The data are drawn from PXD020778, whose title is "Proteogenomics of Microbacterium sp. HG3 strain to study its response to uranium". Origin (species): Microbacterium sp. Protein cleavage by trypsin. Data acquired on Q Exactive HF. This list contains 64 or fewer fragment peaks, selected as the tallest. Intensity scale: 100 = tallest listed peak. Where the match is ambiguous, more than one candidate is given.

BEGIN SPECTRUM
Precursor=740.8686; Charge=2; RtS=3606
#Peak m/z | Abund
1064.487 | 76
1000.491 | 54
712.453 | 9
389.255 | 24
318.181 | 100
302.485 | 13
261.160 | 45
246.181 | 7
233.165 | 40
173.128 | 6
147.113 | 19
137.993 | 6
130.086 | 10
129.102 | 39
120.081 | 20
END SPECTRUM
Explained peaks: {"y1 +K": 147.113, "y10": 1064.487, "b2 +IF": 261.160, "b3 +G": 318.181, "y1-H2O": 129.102, "y1-NH3": 130.086, "y10-CH4SO": 1000.491, "a2": 233.165, "imm. F": 120.081}
Leading candidate: IFGVPSEADAVTM(+15.99)K, fairly confident, 90%
Precursor mass error: -3.6 ppm; Neutral mass: 1479.723 Da; Residues whose order the peaks leave open: I1-F2, P5-M13